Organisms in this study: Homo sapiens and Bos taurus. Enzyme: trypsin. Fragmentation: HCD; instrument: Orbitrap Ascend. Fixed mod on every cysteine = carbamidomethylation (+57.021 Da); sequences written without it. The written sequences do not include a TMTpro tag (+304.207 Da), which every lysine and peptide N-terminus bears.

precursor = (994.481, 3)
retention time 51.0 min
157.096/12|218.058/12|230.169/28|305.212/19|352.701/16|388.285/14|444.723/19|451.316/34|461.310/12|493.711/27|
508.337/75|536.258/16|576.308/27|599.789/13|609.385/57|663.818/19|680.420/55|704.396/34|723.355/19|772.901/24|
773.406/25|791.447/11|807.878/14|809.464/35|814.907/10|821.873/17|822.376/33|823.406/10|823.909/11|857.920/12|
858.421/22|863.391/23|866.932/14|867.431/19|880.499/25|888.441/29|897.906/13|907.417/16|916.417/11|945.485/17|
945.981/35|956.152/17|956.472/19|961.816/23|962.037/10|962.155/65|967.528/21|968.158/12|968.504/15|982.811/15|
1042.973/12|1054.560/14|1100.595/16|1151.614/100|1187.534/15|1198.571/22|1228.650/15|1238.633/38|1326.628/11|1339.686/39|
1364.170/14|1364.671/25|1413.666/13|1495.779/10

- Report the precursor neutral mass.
  Computed: 2980.421 Da. Method: (m/z − 1.00728) × 3.

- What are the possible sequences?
  RQDS(ph)DLVQCGVTSPSSAEATGK
Probability: 0.99

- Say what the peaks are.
  157.10: int. GV, 218.06: int. CG, 305.21: intact tag, 352.70: b3++, 444.72: b5-H3PO4++, 451.32: y1, 461.31: b1, 493.71: b5++, 508.34: y2, 576.31: y9++, 599.79: b7++, 609.39: y3, 663.82: b8++, 680.42: y4, 704.40: b3, 723.36: b10-H3PO4++, 773.41: b4-H3PO4, 791.45: y5-H2O, 809.46: y5, 821.87: b11++, 822.38: b11++ isotope, 823.41: b12-H3PO4++, 823.91: b12-H3PO4++ isotope, 863.39: b12-H2O++, 866.93: b13-H3PO4++, 867.43: b13-H3PO4++ isotope, 880.50: y6, 888.44: b5-H3PO4, 961.82: precursor-H3PO4+++, 962.16: precursor-H3PO4+++ isotope, 967.53: y7, 1042.97: b16-NH3++, 1054.56: y8, 1100.60: b7-H3PO4, 1151.61: y9, 1198.57: b7, 1228.65: b8-H3PO4, 1238.63: y10, 1326.63: b8, 1339.69: y11, 1495.78: y13

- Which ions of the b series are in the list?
  b1, b3, b5, b7, b8 and b11.